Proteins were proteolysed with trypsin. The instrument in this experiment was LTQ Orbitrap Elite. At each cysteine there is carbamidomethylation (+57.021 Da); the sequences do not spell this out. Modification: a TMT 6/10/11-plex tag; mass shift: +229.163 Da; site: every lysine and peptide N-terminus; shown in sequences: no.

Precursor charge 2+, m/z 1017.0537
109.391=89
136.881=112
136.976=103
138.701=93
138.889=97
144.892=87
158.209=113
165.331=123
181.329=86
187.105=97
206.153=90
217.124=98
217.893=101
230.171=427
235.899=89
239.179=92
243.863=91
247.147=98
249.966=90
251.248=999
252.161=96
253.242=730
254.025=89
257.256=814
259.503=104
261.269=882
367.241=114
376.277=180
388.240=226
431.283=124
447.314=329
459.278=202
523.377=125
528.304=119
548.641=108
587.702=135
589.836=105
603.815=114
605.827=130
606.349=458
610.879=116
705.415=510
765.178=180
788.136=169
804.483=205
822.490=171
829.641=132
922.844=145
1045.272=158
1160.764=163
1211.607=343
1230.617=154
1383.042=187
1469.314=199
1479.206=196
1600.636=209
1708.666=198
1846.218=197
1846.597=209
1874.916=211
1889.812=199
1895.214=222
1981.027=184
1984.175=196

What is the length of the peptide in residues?
The peptide is 14 residues long.

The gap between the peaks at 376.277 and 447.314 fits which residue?
Difference 71.037, in line with alanine (A) (residue mass 71.037).

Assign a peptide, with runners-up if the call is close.
GTAFVVYEDIFDAK [99%]

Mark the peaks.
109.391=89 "?"
136.881=112 "?"
136.976=103 "?"
138.701=93 "?"
138.889=97 "?"
144.892=87 "?"
158.209=113 "?"
165.331=123 "?"
181.329=86 "?"
187.105=97 "?"
206.153=90 "?"
217.124=98 "?"
217.893=101 "?"
230.171=427 "tag ion"
235.899=89 "?"
239.179=92 "?"
243.863=91 "?"
247.147=98 "?"
249.966=90 "?"
251.248=999 "?"
252.161=96 "?"
253.242=730 "?"
254.025=89 "?"
257.256=814 "?"
259.503=104 "?"
261.269=882 "?"
367.241=114 "?"
376.277=180 "y1"
388.240=226 "b2"
431.283=124 "a3"
447.314=329 "y2"
459.278=202 "b3"
523.377=125 "?"
528.304=119 "?"
548.641=108 "?"
587.702=135 "?"
589.836=105 "?"
603.815=114 "?"
605.827=130 "?"
606.349=458 "b4"
610.879=116 "?"
705.415=510 "b5"
765.178=180 "?"
788.136=169 "?"
804.483=205 "b6"
822.490=171 "y5"
829.641=132 "?"
922.844=145 "?"
1045.272=158 "?"
1160.764=163 "?"
1211.607=343 "b9"
1230.617=154 "?"
1383.042=187 "?"
1469.314=199 "?"
1479.206=196 "?"
1600.636=209 "?"
1708.666=198 "?"
1846.218=197 "?"
1846.597=209 "?"
1874.916=211 "?"
1889.812=199 "?"
1895.214=222 "?"
1981.027=184 "?"
1984.175=196 "?"

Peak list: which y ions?
y1, y2 and y5.

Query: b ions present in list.
b2, b3, b4, b5, b6 and b9.